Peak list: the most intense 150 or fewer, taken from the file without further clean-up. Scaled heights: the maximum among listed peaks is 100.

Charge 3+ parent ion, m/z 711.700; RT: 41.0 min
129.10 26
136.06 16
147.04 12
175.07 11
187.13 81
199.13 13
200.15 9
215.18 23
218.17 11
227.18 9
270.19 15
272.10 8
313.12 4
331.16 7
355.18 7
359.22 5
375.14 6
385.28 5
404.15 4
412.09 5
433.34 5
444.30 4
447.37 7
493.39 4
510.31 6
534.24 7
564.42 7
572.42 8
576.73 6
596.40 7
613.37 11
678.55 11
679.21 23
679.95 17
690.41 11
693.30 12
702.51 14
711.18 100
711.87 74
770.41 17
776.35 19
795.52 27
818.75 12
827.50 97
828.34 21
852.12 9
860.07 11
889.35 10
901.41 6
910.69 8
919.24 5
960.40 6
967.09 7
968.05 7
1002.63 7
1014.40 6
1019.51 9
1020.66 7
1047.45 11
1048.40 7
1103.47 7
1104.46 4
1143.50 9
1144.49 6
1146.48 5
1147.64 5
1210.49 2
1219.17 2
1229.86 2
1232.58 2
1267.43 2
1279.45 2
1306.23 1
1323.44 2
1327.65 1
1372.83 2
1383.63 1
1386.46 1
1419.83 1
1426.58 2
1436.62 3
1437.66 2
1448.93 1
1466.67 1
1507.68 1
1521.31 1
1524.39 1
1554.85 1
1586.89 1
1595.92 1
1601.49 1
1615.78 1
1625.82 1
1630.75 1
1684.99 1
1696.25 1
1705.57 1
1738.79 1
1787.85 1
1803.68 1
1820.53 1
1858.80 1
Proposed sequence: KALTEAN[Deamidated]GDIELAIENM[Oxidation]RK - 0.95
Modified residues: deamidation on N7 and oxidation on M17; Monoisotopic mass: 2132.0783 Da; Share of listed intensity explained: 14%; Cleavages seen: 9 of 18; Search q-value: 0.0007; Measured neutral mass: 2132.078 Da; Stretches of unproven order: K1-L3, T4-E5, A6-D9, L12-A13, N16-R18
Interpreted peaks: [(147.04, "y1+ +K"), (564.42, "y4+ +NM[Oxidation]R"), (693.30, "y5+ +E"), (1232.58, "y10+"), (313.12, "b3+ +KAL"), (272.10, "b5++ +TE"), (901.41, "b9+"), (1014.40, "b10+ +I"), (1143.50, "b11+ +E"), (572.42, "b11++"), (1327.65, "b13+ +LA"), (129.10, "y1-H2O+"), (433.34, "y3-NH3+"), (596.40, "b6-H2O+"), (776.35, "b15-H2O++"), (1144.49, "b11+ M+1")]

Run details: Protease used: trypsin. The spectra come from Orbitrap Fusion, and fragmentation was by HCD. Low-resolution MS/MS; allow 0.5 m/z on fragment masses.